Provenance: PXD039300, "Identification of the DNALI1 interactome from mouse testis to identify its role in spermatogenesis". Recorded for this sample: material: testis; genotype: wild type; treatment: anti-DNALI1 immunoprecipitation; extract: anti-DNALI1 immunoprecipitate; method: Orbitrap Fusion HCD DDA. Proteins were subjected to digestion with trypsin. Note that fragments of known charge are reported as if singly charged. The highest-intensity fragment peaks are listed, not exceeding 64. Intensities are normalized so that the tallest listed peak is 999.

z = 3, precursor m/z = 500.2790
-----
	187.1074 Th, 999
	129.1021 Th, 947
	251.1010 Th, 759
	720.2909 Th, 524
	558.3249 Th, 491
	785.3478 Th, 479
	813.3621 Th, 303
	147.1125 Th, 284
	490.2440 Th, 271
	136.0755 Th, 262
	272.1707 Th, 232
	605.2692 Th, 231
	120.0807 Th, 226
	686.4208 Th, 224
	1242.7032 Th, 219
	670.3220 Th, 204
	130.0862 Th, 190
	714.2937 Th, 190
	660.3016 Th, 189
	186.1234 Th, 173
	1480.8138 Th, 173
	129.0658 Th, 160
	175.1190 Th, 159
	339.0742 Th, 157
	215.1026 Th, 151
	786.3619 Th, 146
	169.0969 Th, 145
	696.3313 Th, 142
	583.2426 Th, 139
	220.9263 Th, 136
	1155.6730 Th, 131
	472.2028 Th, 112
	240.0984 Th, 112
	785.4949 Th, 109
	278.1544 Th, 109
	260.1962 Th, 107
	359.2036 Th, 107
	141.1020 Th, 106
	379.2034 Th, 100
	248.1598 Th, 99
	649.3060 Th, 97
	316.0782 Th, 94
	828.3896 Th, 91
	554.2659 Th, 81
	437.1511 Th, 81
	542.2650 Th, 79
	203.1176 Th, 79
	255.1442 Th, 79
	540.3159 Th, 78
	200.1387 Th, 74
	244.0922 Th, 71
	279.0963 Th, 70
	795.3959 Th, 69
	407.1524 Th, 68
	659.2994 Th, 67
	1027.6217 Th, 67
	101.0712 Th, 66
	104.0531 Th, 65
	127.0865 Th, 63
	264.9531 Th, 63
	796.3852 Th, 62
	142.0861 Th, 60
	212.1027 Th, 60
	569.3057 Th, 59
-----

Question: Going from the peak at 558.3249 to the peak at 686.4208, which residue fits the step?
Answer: The spacing of 128.0959 matches lysine (K), whose residue mass is 128.0950.

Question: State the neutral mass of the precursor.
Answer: The value is 1497.815 Da, the product of (m/z − 1.00728) and 3.

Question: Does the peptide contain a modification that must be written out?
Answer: No, there is none to report.

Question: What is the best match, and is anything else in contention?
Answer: QQSGAELVKPGASVK, 99%

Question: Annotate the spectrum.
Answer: {"147.1125": "y1", "558.3249": "y6", "686.4208": "y7", "785.4949": "y8", "1027.6217": "y10", "1155.6730": "y12", "1242.7032": "y13", "129.1021": "y1-H2O", "130.0862": "y1-NH3", "540.3159": "y6-H2O", "240.0984": "b2-NH3", "583.2426": "b6-H2O", "696.3313": "b7-H2O", "795.3959": "b8-H2O", "796.3852": "b8-NH3", "101.0712": "a1"}

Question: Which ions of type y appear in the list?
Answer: y1, y6, y7, y8, y10, y12 and y13.